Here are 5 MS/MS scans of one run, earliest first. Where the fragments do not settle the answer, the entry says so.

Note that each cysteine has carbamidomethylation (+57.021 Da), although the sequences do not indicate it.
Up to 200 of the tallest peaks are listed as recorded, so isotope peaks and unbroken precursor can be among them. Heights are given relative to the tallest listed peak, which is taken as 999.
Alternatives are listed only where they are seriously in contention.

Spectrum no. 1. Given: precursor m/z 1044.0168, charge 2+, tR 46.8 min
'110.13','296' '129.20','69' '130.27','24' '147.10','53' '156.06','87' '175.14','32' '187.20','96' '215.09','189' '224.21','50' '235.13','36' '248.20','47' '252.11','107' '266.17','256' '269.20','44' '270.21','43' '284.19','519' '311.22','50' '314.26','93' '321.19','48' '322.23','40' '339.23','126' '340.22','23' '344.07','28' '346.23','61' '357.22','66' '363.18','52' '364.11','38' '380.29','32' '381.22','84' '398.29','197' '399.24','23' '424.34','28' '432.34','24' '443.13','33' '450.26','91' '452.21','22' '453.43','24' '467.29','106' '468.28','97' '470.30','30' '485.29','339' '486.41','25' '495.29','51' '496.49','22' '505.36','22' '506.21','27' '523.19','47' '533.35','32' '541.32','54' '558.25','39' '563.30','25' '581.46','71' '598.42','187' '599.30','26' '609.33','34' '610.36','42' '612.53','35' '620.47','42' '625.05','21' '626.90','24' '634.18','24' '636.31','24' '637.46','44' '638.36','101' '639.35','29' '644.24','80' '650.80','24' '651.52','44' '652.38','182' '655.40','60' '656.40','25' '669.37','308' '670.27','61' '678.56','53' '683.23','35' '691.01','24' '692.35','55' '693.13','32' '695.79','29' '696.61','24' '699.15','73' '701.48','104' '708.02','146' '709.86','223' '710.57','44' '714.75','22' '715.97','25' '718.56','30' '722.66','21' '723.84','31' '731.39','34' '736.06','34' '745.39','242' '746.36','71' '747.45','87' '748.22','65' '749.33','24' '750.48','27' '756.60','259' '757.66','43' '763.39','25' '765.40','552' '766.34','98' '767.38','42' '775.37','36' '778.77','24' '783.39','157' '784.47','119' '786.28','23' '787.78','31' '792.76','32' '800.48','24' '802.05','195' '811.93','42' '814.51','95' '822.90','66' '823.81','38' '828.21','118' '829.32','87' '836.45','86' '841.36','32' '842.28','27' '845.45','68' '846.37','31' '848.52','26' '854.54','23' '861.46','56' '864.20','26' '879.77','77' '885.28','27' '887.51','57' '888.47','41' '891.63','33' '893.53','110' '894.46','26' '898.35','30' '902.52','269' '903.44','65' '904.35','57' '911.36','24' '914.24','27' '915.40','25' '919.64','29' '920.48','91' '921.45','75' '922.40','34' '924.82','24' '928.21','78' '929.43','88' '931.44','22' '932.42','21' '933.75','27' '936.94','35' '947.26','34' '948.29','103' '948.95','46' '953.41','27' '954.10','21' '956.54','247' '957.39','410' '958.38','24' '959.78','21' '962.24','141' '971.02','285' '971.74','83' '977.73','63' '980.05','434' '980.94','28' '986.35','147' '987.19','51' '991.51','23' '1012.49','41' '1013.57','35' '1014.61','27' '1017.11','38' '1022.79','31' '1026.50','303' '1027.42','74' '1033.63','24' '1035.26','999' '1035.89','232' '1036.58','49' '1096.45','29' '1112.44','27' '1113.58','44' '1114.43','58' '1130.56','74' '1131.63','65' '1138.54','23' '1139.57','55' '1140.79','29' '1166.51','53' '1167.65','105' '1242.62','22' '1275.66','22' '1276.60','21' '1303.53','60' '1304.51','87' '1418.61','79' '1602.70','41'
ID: DVVEDN[+0.9840]RQPLHNALSNHK
Probability correct: 0.50
Alternatives: DVVEDNRQPLHN[+0.9840]ALSNHK (0.40)
Too few site-determining ions to place the modification firmly.
Precursor neutral mass: 2086.019 Da
Annotation (best match): immonium H (110.13); y1 (147.10); a2 (187.20); b2 (215.09); y2-H2O (266.17); y2 (284.19); b3 (314.26); y3-NH3 (381.22); y3 (398.29); y3 M+1 (399.24); b4 (443.13); y4-H2O (467.29); y4 (485.29); y4 M+1 (486.41); b5 (558.25); y5 (598.42); y5 M+1 (599.30); y6-NH3 (652.38); y6 (669.37); y6 M+1 (670.27); y12²⁺ (708.02); b12²⁺ (709.86); b13²⁺ (745.39); y13-H2O²⁺ (756.60); y13²⁺ or y7-H2O (765.40); y7 (783.39); b14²⁺ (802.05); b16²⁺ or y8-H2O (902.52); y8 (920.48); a8 (929.43); b8 (957.39); b8 M+1 (958.38); b17²⁺ (971.02); a9 (1026.50); y9 (1033.63); parent-H2O²⁺ (1035.26); y10-NH3 (1113.58); y10 (1130.56); y10 M+1 (1131.63); b10 (1167.65); b11 (1304.51); b12 (1418.61); b14 (1602.70)

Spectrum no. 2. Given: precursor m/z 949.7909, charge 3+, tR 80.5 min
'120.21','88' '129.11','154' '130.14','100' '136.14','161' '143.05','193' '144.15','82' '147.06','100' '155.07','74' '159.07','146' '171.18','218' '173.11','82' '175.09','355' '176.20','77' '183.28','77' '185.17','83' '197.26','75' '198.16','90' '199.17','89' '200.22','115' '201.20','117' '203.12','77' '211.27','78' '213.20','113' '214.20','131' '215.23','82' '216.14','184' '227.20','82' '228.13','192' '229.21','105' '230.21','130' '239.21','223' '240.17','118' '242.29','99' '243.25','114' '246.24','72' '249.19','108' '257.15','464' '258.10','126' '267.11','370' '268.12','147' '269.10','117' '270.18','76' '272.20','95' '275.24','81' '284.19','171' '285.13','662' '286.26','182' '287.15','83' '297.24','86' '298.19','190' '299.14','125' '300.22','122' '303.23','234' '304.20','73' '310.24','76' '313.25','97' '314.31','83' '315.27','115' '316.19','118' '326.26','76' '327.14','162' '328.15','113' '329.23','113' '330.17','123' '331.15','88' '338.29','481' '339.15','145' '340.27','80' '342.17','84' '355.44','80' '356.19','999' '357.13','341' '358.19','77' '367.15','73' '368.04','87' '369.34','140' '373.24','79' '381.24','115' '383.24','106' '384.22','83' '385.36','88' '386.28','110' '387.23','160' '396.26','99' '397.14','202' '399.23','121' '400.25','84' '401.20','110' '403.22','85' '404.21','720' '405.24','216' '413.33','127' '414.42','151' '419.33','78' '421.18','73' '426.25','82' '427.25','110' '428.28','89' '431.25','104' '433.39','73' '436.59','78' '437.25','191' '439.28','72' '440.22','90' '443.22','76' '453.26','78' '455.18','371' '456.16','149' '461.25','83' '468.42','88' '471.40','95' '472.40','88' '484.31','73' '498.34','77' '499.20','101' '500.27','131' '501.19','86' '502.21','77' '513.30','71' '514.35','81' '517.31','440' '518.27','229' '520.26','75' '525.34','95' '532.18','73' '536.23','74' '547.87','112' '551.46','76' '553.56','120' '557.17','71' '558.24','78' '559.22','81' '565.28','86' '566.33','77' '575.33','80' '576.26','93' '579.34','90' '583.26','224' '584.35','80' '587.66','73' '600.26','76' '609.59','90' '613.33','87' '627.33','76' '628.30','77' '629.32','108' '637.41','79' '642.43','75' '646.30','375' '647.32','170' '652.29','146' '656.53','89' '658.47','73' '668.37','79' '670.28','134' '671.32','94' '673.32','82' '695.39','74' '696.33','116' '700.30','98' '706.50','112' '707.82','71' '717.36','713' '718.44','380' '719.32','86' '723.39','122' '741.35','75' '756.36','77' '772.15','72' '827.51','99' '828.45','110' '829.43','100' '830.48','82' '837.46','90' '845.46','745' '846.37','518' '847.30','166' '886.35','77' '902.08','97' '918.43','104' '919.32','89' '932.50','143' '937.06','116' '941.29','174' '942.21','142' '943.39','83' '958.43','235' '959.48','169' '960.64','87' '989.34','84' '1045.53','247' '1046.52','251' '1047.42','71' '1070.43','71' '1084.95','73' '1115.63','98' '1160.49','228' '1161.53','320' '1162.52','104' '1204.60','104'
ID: [+42.0106]-ELAVQSANSTNSQSDLDSIQAEITQR
Probability correct: 0.90
Alternatives: none
PTMs: acetylation on the N-terminus | Calculated mass: 2846.3530 Da | Precursor neutral mass: 2846.351 Da
Annotation: y1 (175.09); a2 (257.15); b2-H2O (267.11); b2 (285.13); y2 (303.23); b3 (356.19); b3 M+1 (357.13); y3 (404.21); y3 M+1 (405.24); b4-H2O (437.25); b4 (455.18); b4 M+1 (456.16); y4-NH3 (500.27); y4 (517.31); b5-H2O (565.28); b5 (583.26); b5 M+1 (584.35); y5-H2O (628.30); y5-NH3 (629.32); y5 (646.30); y5 M+1 (647.32); b6-H2O (652.29); b6 (670.28); y6-NH3 (700.30); y6 (717.36); y6 M+1 (718.44); b7 (741.35); y7 (845.46); y7 M+1 (846.37); b17²⁺ (902.08); y8 (958.43); y8 M+1 (959.48); y9 (1045.53); y10 (1160.49)

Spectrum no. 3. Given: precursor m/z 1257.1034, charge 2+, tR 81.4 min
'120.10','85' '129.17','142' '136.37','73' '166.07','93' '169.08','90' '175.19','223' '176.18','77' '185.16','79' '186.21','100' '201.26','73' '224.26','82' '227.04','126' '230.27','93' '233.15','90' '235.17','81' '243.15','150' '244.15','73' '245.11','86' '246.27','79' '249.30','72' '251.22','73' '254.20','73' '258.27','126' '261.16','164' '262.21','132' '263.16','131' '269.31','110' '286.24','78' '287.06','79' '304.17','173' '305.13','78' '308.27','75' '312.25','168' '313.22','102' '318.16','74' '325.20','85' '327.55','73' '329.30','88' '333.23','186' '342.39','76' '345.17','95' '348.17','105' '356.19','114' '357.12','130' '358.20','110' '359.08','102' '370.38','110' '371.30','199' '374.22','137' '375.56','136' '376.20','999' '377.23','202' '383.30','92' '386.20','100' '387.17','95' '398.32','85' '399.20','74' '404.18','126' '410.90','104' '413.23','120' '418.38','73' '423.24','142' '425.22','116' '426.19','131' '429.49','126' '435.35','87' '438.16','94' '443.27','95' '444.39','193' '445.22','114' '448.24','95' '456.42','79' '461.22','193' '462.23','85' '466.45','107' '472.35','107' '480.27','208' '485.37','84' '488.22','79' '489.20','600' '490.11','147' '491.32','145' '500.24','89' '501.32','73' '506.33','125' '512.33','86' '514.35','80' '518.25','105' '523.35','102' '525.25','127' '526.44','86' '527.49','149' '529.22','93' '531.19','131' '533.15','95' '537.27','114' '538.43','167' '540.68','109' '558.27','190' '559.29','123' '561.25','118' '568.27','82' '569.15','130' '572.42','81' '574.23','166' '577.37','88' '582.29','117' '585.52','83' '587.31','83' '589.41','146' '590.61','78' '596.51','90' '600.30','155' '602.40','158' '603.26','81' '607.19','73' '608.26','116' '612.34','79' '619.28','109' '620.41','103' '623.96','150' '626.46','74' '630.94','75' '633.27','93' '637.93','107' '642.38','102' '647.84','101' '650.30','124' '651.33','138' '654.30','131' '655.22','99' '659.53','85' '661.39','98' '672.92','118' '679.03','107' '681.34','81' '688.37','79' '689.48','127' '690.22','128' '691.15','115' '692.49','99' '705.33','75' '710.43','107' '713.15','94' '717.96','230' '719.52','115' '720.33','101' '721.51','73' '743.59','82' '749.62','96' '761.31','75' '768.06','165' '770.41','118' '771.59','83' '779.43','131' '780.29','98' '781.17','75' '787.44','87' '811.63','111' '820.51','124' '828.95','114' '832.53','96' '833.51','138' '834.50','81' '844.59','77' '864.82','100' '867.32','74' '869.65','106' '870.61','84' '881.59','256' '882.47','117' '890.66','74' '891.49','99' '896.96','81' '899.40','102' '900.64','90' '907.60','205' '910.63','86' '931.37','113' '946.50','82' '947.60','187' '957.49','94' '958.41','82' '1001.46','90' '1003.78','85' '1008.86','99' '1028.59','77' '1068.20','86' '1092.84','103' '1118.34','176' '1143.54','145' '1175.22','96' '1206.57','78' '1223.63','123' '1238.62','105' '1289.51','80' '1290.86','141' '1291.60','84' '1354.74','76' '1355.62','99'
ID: LDM[+15.9949]IISDCPIDSTQQEGLFSVK picked at isotope +1
Probability correct: 0.90
Alternatives: none
PTMs: oxidation on M3 | Calculated mass: 2511.1873 Da | Precursor neutral mass: 2512.192 Da (M+1 peak)
Annotation: immonium F (120.10); y1-H2O (129.17); a2 (201.26); y3 (333.23); a3 (348.17); b3 (376.20); b3 M+1 (377.23); a4 (461.22); y4 (480.27); b4 (489.20); b4 M+1 (490.11); b5 (602.40); b5 M+1 (603.26); y11²⁺ (612.34); a6 (661.39); b6 (689.48); y7 (779.43); y8 (907.60); y11-NH3 (1206.57); y11 (1223.63); b11 (1289.51)

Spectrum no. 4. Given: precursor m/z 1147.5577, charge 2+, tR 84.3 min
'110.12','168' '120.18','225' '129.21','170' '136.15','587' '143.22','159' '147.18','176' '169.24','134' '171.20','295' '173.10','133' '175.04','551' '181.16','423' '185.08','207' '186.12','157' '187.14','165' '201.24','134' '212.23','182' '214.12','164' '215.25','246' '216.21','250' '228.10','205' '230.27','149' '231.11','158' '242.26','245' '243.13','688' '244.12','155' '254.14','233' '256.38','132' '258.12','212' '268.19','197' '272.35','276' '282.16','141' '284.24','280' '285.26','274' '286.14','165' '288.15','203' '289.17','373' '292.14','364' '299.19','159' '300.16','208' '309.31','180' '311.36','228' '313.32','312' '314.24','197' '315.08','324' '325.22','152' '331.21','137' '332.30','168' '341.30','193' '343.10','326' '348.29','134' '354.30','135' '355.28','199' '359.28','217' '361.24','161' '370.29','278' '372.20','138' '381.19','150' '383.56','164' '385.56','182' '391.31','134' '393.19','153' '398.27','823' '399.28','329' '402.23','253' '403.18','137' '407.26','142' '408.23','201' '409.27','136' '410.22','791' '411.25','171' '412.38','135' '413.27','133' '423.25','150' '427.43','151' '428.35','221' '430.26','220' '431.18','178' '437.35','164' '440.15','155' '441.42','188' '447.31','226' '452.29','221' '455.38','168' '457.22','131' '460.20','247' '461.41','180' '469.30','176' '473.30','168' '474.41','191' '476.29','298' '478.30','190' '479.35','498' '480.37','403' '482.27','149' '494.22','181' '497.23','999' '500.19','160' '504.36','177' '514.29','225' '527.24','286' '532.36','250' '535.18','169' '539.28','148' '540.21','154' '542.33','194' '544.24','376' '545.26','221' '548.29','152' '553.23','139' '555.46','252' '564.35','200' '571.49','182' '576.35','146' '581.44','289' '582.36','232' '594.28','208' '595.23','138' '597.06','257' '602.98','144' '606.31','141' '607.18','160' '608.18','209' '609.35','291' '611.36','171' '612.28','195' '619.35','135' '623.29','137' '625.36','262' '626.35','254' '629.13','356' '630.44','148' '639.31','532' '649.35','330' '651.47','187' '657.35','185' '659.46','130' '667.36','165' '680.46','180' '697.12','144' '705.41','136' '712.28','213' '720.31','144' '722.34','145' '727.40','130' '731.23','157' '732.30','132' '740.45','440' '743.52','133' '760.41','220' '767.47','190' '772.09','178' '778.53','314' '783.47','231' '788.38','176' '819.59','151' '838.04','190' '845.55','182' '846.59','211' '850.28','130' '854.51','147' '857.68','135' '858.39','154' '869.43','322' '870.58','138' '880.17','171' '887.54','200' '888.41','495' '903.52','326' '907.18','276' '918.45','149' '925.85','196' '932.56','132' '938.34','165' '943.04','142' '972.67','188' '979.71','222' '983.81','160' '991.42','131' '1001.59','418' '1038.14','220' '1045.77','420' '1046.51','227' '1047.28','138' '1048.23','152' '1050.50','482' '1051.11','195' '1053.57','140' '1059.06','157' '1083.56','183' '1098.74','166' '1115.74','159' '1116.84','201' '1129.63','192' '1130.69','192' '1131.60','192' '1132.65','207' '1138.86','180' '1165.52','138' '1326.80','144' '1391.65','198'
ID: [+26.0157]-SGLNVENYENFIQTDAAINR
Probability correct: 0.85
Alternatives: none
PTMs: an acetaldehyde adduct on the N-terminus | Calculated mass: 2293.0975 Da | Precursor neutral mass: 2293.101 Da
Annotation: immonium F (120.18); immonium Y (136.15); b2 (171.20); y1 (175.04); b3 (284.24); y2 (289.17); b4-NH3 (381.19); b4 (398.27); y3 (402.23); a5 (469.30); y4 (473.30); b5-H2O (479.35); b5 (497.23); y5 (544.24); b6-NH3 (609.35); y6 (659.46); b7-H2O (722.34); b7 (740.45); y7 (760.41); y8 (888.41); b8 (903.52); y9 (1001.59); parent-H2O²⁺ (1138.86); y12 (1391.65)

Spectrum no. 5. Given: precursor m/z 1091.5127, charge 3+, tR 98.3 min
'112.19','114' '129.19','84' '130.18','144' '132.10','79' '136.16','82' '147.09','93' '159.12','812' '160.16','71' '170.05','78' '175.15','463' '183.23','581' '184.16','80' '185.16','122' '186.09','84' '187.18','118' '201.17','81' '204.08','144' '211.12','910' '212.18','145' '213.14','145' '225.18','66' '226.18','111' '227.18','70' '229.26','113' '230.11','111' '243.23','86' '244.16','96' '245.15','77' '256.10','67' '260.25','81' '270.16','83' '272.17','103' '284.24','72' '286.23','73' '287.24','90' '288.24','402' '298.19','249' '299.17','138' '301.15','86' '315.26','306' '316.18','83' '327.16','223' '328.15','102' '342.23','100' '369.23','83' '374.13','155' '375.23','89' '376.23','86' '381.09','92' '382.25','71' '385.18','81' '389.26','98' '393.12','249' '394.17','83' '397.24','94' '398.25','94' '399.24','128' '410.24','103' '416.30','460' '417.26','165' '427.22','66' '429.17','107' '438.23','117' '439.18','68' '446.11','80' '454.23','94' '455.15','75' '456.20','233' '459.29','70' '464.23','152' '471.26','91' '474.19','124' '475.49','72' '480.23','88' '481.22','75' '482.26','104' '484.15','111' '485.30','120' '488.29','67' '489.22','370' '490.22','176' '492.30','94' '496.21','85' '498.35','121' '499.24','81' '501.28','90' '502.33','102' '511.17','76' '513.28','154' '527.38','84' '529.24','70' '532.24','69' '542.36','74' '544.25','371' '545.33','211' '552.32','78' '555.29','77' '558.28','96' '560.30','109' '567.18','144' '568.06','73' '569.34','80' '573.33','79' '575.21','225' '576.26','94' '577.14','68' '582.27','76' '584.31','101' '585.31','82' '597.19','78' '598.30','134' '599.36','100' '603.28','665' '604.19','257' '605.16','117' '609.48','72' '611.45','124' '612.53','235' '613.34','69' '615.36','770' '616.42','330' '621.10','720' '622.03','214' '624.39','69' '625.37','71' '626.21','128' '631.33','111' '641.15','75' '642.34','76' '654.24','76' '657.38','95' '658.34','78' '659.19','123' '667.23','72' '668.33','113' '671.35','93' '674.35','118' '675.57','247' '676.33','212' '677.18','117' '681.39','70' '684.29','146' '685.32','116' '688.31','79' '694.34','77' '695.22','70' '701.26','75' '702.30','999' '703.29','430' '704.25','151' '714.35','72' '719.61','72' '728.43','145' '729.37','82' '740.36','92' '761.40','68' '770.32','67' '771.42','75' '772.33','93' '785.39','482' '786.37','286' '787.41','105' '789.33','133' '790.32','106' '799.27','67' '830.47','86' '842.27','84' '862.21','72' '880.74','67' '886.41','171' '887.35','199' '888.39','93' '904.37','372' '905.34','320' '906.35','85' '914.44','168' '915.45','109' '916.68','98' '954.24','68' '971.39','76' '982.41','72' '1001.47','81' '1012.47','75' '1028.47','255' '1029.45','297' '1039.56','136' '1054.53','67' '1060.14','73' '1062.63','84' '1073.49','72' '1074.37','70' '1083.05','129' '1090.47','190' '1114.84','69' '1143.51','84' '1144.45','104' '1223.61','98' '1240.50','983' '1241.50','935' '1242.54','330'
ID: [+26.0157]-LAYDNVSDWLENNGTWQPDNEGIAQQIR
Probability correct: 0.90
Alternatives: none
PTMs: an acetaldehyde adduct on the N-terminus | Calculated mass: 3271.5170 Da | Precursor neutral mass: 3271.516 Da
Annotation: immonium Y (136.16); immonium W (159.12); y1 (175.15); a2 (183.23); b2 (211.12); y2 (288.24); b3 (374.13); y3 (416.30); y3 M+1 (417.26); b4 (489.22); y4 (544.25); b5 (603.28); b5 M+1 (604.19); y5 (615.36); y5 M+1 (616.42); y11²⁺ (621.10); b6 (702.30); b6 M+1 (703.29); y6 (728.43); y6 M+1 (729.37); b7-H2O (771.42); y7 (785.39); y7 M+1 (786.37); b7 (789.33); b8-H2O (886.41); b8 (904.37); y8 (914.44); y8 M+1 (915.45); y9 (1028.47); y10 (1143.51); y11 (1240.50); y11 M+1 (1241.50)

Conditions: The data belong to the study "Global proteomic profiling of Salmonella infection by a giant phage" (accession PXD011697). Origin (species): Salmonella phage SPN3US. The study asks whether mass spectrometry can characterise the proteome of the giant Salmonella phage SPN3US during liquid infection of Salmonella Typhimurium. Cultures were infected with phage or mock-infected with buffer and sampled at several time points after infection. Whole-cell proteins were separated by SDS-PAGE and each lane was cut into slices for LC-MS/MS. Peptides were produced with trypsin as the protease. These spectra were measured on Orbitrap Fusion Lumos. Fragment m/z values are accurate only to about 0.5.